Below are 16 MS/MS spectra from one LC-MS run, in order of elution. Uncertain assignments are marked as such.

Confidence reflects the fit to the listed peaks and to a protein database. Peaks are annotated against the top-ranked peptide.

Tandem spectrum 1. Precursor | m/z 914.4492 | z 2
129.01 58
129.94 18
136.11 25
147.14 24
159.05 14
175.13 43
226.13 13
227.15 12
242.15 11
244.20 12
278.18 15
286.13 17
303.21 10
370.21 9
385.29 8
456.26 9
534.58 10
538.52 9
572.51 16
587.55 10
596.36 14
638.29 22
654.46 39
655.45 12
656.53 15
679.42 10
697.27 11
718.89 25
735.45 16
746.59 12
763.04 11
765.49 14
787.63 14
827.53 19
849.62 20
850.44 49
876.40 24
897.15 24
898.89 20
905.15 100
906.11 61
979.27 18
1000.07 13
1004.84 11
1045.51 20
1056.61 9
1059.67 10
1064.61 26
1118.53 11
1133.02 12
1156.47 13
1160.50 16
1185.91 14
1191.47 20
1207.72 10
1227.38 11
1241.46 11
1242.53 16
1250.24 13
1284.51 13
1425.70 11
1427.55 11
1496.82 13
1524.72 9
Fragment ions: y2+ 303.21 | y5+ 572.51 | y6+ 735.45 | y9+ 1064.61 | y11++ 654.46 | y12++ 718.89 | b8+ 850.44 | b13+ 1425.70 | b14+ 1524.72 | b14++ 763.04 | y2-NH3+ 286.13 | y3-NH3+ 385.29 | b3-H2O+ 244.20 | a2+ 147.14 | y1+ or b2+ 175.13 | precursor-H2O++ 905.15 | Imm-Y 136.11
Leading candidate: SSSEESRSEIYGLVQR as its M+1 isotope
Confidence: 0.99

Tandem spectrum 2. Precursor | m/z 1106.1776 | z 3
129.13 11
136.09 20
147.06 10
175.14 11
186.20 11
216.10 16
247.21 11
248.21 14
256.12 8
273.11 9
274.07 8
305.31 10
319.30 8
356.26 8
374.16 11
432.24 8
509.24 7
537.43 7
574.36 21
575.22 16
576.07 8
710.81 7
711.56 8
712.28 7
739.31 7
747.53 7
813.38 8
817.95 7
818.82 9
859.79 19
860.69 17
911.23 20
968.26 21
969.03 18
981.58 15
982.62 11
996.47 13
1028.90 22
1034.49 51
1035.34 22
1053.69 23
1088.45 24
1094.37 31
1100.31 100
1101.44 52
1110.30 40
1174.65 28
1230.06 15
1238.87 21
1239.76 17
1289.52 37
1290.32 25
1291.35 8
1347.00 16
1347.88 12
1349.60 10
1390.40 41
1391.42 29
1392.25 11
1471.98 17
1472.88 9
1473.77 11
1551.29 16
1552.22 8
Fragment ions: y1+ 175.14 | y4+ 432.24 | y10++ 574.36 | y13++ 710.81 | y15++ 817.95 | y17++ 911.23 | y20++ 1053.69 | y21++ 1110.30 | y24++ 1289.52 | y25++ 1347.00 | y26++ 1390.40 | y27++ 1471.98 | y29++ 1551.29 | y29+++ 1034.49 | b2+ 216.10 | b3+ 273.11 | b4+ 374.16 | b5+ 537.43 | b7+ 739.31 | y23-H2O++ 1230.06 | b3-NH3+ 256.12 | b4-H2O+ 356.26 | a5+ 509.24 | b9+ or y18++ 968.26 | precursor-H2O+++ 1100.31 | Imm-Y 136.09
Leading candidate: SQGTYSDTKENGIN(deam)GELTSADRETAEEVSAR
Confidence: 0.80
Alternative assignments: anything else 0.20

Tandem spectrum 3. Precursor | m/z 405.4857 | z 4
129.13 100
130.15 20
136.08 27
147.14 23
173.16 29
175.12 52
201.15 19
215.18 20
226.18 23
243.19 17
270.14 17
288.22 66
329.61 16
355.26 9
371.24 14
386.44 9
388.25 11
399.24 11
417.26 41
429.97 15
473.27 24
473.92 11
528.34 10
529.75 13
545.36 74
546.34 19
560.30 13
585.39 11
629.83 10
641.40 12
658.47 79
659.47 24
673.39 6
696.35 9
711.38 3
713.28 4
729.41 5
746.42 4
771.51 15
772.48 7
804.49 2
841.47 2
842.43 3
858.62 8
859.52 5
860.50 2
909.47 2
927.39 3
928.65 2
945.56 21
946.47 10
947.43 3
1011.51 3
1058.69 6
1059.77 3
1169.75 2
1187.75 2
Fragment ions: y1+ 175.12 | y2+ 288.22 | y3+ 417.26 | y4+ 545.36 | y5+ 658.47 | y6+ 771.51 | y6++ 386.44 | y7+ 858.62 | y7++ 429.97 | y8+ 945.56 | y8++ 473.27 | y9+ 1058.69 | y9++ 529.75 | y10+ 1187.75 | b5+ 560.30 | b6+ 673.39 | y2-H2O+ 270.14 | y3-H2O+ 399.24 | y5-NH3+ 641.40 | y8-NH3+ 928.65 | y10-H2O+ 1169.75 | y10-H2O++ 585.39 | y4-NH3+ or b10-H2O++ 528.34 | y4+ M+1 546.34 | y5+ M+1 659.47 | y6+ M+1 772.48 | y7+ M+1 859.52 | y8+ M+1 946.47 | y9+ M+1 1059.77
Leading candidate: TSNKEISSILKELR as its M+1 isotope
Confidence: 0.99

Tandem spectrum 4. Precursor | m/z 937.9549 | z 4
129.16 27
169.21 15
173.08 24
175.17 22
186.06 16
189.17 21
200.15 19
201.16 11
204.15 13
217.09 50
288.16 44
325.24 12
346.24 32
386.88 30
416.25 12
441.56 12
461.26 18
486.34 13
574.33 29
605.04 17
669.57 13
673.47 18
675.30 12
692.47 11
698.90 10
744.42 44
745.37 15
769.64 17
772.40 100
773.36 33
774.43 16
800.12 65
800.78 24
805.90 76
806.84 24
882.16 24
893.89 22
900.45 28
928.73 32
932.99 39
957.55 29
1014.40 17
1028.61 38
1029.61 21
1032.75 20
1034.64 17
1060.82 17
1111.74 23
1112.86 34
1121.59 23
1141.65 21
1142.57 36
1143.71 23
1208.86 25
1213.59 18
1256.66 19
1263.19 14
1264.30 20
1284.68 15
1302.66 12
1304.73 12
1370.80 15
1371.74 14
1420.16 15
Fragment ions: y1+ 175.17 | y6+ 675.30 | y7+ 772.40 | y7++ 386.88 | y8+ 900.45 | y9++ 486.34 | y10+ 1028.61 | y12+ 1142.57 | y13+ 1213.59 | y14+ 1284.68 | y26++ 1263.19 | y29++ 1420.16 | y34+++ 1111.74 | b2+ 217.09 | b4+ 416.25 | b16++ 805.90 | a2+ 189.17 | y2+ or b3+ 288.16 | y7+ M+1 773.36 | y10+ M+1 1029.61 | y12+ M+1 1143.71
Leading candidate: SEAQGPVQILTVGQSDHDKDAGETAAGGGAQPSGQDLR as its M+1 isotope
Confidence: 0.90

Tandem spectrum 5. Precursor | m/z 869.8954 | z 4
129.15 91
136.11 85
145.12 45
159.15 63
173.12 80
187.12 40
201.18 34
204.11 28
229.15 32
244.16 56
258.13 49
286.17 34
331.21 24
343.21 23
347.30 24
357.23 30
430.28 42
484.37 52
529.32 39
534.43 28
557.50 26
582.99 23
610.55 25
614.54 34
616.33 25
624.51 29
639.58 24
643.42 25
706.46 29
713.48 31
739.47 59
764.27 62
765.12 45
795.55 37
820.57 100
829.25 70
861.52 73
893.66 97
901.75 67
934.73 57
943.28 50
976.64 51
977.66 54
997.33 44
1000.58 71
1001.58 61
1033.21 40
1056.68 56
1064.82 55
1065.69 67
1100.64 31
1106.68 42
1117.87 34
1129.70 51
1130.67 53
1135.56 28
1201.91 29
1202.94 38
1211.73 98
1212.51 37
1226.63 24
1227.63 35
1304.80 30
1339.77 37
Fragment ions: y3+ 347.30 | y4+ 484.37 | y15++ 893.66 | y16++ 943.28 | y17++ 1000.58 | y18++ 1064.82 | y19++ 1129.70 | b2+ 173.12 | b3+ 244.16 | b4+ 430.28 | b5+ 529.32 | y1-H2O+ 129.15 | b6-H2O+ 624.51 | a2+ 145.12 | b21-H2O++ or y20-H2O++ 1201.91 | Imm-Y 136.11 | Imm-W 159.15
Leading candidate: TAAWVLNNGQYEEDVEETEQNQDEAKHAEK as its M+1 isotope
Confidence: 0.85
Alternative assignments: anything else 0.15

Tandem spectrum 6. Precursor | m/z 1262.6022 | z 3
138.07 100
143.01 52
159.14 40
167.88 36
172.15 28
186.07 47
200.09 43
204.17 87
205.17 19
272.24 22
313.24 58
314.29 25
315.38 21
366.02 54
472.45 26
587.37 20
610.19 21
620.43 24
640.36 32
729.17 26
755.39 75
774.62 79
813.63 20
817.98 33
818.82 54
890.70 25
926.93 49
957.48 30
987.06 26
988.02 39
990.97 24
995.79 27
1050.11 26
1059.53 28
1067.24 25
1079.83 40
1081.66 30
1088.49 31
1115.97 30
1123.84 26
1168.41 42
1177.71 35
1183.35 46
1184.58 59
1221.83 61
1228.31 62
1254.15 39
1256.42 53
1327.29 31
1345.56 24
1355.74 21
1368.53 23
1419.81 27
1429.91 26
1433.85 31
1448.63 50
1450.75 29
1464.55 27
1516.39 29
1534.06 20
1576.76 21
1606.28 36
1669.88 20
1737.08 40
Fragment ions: y2+ 272.24 | y4+ 472.45 | y5+ 587.37 | y9+ 957.48 | y14+ 1450.75 | y15++ 774.62 | y16++ 817.98 | y33++ 1737.08 | b2+ 200.09 | b3+ 313.24 | b22++ 1168.41 | b20-H2O++ 1067.24 | a2+ 172.15 | y7+ or b7+ 755.39 | precursor-H2O+++ 1256.42
Leading candidate: QAIPESEAEDQERDPPSATVSPGPIPESDPADLSPR as its M+1 isotope
Confidence: 0.85
Alternative assignments: anything else 0.15

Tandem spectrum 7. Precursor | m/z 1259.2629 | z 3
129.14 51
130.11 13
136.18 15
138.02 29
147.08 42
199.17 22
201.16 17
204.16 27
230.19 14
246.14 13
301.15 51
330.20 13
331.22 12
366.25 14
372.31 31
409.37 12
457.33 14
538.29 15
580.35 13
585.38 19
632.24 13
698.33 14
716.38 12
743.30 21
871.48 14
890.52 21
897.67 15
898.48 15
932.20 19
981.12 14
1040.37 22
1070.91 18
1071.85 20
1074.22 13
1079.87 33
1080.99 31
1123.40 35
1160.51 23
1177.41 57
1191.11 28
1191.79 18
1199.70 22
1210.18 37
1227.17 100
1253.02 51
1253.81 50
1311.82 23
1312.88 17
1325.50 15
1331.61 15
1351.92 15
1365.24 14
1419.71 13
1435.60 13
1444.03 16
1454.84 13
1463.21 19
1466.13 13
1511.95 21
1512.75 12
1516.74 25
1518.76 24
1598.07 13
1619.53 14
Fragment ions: y1+ 147.08 | y2+ 246.14 | y3+ 409.37 | y4+ 538.29 | y16++ 932.20 | y18++ 1070.91 | y27++ 1598.07 | b2+ 201.16 | b3+ 330.20 | b5+ 580.35 | b6+ 743.30 | b6++ 372.31 | b13+ 1518.76 | b20++ 1191.11 | b23++ 1325.50 | b26++ 1511.95 | b28+++ 1079.87 | b31+++ 1210.18 | y1-H2O+ 129.14 | a12+ 1419.71 | precursor-H2O+++ 1253.02 | Imm-Y 136.18
Leading candidate: AEELHYPQGEHRADYDREALLGVQEDVDEYVK as its M+2 isotope
Confidence: 0.90

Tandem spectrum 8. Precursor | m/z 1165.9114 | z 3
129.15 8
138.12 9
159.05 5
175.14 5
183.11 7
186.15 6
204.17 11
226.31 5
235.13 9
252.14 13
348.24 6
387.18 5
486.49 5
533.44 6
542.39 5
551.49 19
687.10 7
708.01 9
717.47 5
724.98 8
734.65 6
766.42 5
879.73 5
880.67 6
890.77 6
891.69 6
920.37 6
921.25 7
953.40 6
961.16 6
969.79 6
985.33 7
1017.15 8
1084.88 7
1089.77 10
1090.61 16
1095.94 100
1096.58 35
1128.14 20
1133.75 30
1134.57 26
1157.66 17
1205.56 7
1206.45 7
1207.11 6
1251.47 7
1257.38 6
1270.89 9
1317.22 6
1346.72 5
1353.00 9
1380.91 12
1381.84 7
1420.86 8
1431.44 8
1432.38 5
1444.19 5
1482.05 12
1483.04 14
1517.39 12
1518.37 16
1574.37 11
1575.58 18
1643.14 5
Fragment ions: y1+ 175.14 | y11++ 551.49 | y14++ 708.01 | y19++ 920.37 | y20++ 985.33 | y25++ 1270.89 | y27++ 1380.91 | y28++ 1431.44 | y29++ 1482.05 | y32++ 1643.14 | y32+++ 1095.94 | y33+++ 1128.14 | b3+ 348.24 | b5+ 533.44 | b21++ 1089.77 | b7-H2O+ 717.47 | a2+ 183.11 | y30++ or b31-H2O++ 1517.39
Leading candidate: LPHNATTGYEELLSEAGPAEPTDSSGALQGGLRR as its M+1 isotope
Confidence: 0.90

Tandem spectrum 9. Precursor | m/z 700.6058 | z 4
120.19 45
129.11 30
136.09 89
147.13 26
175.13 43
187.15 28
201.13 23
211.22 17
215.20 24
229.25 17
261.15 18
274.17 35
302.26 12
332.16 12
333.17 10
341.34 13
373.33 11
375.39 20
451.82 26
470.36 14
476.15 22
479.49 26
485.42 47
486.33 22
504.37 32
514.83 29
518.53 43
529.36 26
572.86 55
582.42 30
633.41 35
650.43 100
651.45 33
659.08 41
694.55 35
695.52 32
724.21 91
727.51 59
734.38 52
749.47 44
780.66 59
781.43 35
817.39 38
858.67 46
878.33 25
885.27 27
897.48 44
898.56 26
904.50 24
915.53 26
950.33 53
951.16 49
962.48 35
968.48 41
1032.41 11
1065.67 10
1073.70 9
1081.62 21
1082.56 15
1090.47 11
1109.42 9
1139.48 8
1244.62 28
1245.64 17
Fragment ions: y1+ 175.13 | y3+ 375.39 | y4+ 504.37 | y5+ 633.41 | y6+ 734.38 | y7+ 897.48 | y8+ 968.48 | y9+ 1081.62 | y10+ 1244.62 | b4+ 529.36 | b7++ 451.82 | b11++ 659.08 | b12++ 727.51 | b13+++ 518.53 | b14++ 858.67 | b14+++ 572.86 | b16++ 950.33 | b17++ 1032.41 | b18-H2O++ 1073.70 | Imm-F 120.19 | Imm-Y 136.09 | y10+ M+1 1245.64
Leading candidate: KERDPFEVDLSHVYLAYTEESLR as its M+3 isotope
Confidence: 0.99

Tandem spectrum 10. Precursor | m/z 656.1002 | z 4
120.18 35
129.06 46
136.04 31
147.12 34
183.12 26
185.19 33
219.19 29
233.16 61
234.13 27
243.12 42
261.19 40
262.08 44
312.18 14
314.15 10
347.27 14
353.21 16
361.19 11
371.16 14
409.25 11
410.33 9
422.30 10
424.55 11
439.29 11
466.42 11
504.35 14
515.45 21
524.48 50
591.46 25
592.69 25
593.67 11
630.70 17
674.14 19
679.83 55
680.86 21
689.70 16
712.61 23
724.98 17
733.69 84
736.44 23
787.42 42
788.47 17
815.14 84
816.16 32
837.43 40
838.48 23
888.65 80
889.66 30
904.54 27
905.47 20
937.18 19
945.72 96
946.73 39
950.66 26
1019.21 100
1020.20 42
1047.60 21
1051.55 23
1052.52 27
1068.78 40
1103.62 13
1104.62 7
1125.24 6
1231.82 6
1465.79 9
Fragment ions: y1+ 147.12 | y3+ 347.27 | y5+ 591.46 | y9+ 1103.62 | y10+ 1231.82 | y11++ 689.70 | y12+ 1465.79 | y12++ 733.69 | y13++ 815.14 | y14++ 888.65 | y14+++ 592.69 | y15++ 945.72 | y15+++ 630.70 | y16++ 1019.21 | y16+++ 679.83 | y17++ 1068.78 | y18++ 1125.24 | b3+ 243.12 | b4+ 371.16 | y1-H2O+ 129.06 | b4-H2O+ or y6++ 353.21 | b20+++ or y19-H2O+++ 787.42 | Imm-F 120.18 | Imm-Y 136.04 | y9+ M+1 1104.62
Leading candidate: GGQQLVFNFYSFKENRLPFSIK as its M+2 isotope
Confidence: 0.99

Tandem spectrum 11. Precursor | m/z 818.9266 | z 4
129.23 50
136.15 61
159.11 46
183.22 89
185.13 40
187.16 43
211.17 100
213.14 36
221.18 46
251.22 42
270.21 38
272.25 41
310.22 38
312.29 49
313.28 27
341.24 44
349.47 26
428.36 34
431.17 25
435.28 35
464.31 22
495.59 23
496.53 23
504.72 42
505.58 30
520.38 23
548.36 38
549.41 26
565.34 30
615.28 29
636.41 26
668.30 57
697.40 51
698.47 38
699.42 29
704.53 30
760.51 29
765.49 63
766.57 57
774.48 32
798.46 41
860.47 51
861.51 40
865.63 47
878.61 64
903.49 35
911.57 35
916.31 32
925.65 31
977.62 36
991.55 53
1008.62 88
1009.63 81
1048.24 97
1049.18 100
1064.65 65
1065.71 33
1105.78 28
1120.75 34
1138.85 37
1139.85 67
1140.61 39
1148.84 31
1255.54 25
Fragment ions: y4+ 464.31 | y5+ 565.34 | y6+ 636.41 | y7+ 765.49 | y8+ 878.61 | y9+ 977.62 | y10+ 1064.65 | b2+ 211.17 | b4+ 435.28 | b5+ 548.36 | b7+ 774.48 | b18++ 1048.24 | a2+ 183.22 | a3+ 270.21 | Imm-Y 136.15 | y10+ M+1 1065.71
Leading candidate: IPSHLPEYTTDLRLNDNDISVLEATGIFK as its M+1 isotope
Confidence: 0.90

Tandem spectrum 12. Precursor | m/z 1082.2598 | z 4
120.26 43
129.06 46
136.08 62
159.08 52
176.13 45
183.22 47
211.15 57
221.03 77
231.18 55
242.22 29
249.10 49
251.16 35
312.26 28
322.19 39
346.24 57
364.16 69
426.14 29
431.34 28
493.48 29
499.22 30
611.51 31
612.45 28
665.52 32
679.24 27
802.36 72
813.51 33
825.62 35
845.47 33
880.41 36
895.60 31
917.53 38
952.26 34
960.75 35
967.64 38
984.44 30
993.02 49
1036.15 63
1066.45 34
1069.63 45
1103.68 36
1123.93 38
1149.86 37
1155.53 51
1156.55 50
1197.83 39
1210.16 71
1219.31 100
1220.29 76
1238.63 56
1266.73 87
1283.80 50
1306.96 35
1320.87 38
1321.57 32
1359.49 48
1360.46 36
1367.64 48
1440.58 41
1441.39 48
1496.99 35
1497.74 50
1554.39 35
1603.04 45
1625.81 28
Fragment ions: y2+ 322.19 | y6+ 802.36 | y7+ 917.53 | y10+ 1238.63 | y11+ 1367.64 | y13+ 1625.81 | y20++ 1219.31 | y24++ 1440.58 | y24+++ 960.75 | y25++ 1496.99 | y26+++ 1036.15 | y27++ 1603.04 | y33+++ 1320.87 | b2+ 249.10 | b3+ 364.16 | b7++ 431.34 | a4+ 499.22 | y13++ or y20+++ 813.51 | Imm-Y 136.08 | Imm-W 159.08
Leading candidate: FTDYGNYEEVLLSNIKPVQTEAWEEEGTYDHTIEFR as its M+3 isotope
Confidence: 0.85
Alternative assignments: anything else 0.15

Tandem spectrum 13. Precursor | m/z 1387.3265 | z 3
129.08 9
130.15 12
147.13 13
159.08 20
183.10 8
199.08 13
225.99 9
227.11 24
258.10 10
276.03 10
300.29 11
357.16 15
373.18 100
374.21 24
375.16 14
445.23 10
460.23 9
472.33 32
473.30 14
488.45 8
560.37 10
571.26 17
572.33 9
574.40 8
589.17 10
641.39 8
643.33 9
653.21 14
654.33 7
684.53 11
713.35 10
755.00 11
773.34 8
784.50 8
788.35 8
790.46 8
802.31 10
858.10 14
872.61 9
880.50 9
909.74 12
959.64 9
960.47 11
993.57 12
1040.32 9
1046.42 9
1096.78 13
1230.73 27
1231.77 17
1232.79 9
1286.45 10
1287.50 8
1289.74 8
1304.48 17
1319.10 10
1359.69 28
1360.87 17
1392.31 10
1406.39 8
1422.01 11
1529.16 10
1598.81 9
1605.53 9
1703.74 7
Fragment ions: y1+ 147.13 | y2+ 276.03 | y3+ 373.18 | y4+ 472.33 | y5+ 571.26 | y6+ 684.53 | y8+ 872.61 | y9+ 959.64 | y12+ 1230.73 | y14++ 755.00 | b4+ 488.45 | y1-H2O+ 129.08 | y1-NH3+ 130.15 | y2-H2O+ 258.10 | y13-H2O+ 1359.69 | b3-H2O+ 357.16 | b6-NH3+ 713.35 | a4+ 460.23 | Imm-W 159.08 | y3+ M+1 374.21 | y12+ M+1 1231.77 | y13-H2O+ M+1 1360.87
Leading candidate: STWIKNQDDSLTETDTLEITDQDMFGDVSTSLVVPEK as its M+2 isotope
Confidence: 0.80
Alternative assignments: STWIKN(deam)QDDSLTETDTLEITDQDMFGDVSTSLVVPEK as its M+1 isotope 0.10; anything else 0.10
Deamidation and a 13C precursor both add about 1 Da.

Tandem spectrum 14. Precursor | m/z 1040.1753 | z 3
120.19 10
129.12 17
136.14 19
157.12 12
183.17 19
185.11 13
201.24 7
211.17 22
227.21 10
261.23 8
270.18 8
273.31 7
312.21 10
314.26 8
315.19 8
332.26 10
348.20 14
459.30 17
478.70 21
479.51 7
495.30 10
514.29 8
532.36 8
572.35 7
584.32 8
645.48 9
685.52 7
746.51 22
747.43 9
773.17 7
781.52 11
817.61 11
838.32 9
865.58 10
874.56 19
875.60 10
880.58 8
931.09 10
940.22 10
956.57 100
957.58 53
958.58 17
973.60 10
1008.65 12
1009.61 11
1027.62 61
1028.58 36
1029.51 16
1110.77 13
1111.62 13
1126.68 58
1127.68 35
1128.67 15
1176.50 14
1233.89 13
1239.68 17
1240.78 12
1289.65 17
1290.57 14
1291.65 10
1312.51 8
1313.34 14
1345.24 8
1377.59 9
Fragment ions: y4+ 532.36 | y5+ 645.48 | y6+ 746.51 | y8+ 956.57 | y9+ 1027.62 | y10+ 1126.68 | y11+ 1239.68 | b12+ 1377.59 | b15++ 817.61 | y1-H2O+ 157.12 | y8+ M+1 957.58 | y9+ M+1 1028.58 | y10+ M+1 1127.68 | y11+ M+1 1240.78
Leading candidate: KEWN(deam)GMMGELLSGQADMIVAPLTINNER
Confidence: 0.40
Alternative assignments: KEWNGMMGELLSGQADMIVAPLTINNER as its M+1 isotope 0.25; KEWNGMMGELLSGQ(deam)ADMIVAPLTINNER 0.10; anything else 0.25

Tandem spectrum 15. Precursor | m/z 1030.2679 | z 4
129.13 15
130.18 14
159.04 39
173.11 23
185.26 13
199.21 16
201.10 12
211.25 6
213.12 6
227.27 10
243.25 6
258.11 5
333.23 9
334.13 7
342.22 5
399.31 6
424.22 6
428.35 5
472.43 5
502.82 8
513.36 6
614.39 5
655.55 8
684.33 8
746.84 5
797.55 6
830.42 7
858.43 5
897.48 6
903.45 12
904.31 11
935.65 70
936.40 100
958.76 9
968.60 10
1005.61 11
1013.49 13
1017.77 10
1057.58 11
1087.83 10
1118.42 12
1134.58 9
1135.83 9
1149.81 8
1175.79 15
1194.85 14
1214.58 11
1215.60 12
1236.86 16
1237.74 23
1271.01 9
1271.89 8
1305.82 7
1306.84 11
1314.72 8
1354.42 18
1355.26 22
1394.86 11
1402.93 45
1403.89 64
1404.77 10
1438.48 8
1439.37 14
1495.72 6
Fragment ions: y2+ 333.23 | y8+ 968.60 | y11++ 655.55 | y17++ 1013.49 | y19++ 1134.58 | y23++ 1305.82 | y24++ 1354.42 | y24+++ 903.45 | y25++ 1402.93 | y25+++ 935.65 | y26++ 1438.48 | b2+ 227.27 | b4+ 399.31 | b22++ 1175.79 | y1-H2O+ 129.13 | b7-H2O+ 684.33 | b8-H2O+ 797.55 | a2+ 199.21 | a11+ 1214.58 | Imm-W 159.04
Leading candidate: LLTATDSIQLWAPPGGDILEEEEDVDNRAPPVLNDWK as its M+1 isotope
Confidence: 0.85
Alternative assignments: anything else 0.15

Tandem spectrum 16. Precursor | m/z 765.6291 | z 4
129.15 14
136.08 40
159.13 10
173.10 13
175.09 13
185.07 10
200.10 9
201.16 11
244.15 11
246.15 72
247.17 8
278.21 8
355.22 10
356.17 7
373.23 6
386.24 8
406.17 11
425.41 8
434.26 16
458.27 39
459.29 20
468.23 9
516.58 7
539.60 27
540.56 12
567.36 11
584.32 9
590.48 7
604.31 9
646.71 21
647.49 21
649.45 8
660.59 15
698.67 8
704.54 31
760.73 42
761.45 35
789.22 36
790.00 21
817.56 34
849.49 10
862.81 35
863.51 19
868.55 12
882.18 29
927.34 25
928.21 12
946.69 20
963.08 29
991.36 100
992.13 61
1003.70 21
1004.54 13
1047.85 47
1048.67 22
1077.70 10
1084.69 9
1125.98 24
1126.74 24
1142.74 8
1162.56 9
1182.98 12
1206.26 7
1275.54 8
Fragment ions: y1+ 175.09 | y2+ 246.15 | y4+ 458.27 | y9++ 516.58 | y10++ 590.48 | y12++ 704.54 | y14++ 817.56 | y15++ 882.18 | y16++ 946.69 | y17++ 1003.70 | y20++ 1206.26 | b4+ 386.24 | y5-H2O++ 278.21 | y10-NH3+ 1162.56 | y11-NH3+ 1275.54 | a2+ 159.13 | Imm-Y 136.08
Leading candidate: VSAQFLELYNEEILDLFDSTRDPDAR as its M+3 isotope
Confidence: 0.98

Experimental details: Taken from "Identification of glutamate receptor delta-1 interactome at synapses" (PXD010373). Source species: Mus musculus. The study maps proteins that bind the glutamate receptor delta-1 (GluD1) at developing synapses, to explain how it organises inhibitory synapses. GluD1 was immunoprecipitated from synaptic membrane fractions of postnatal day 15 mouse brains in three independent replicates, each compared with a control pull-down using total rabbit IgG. Sample details: strain: Swiss; material: brain synaptic membrane fraction; time: postnatal day 15; extract: immunoprecipitation, on-bead tryptic digest. Digest: trypsin. Instrument used: Orbitrap Fusion Lumos. Fragmentation used: HCD. MS2 resolution: low (0.5 m/z tolerance).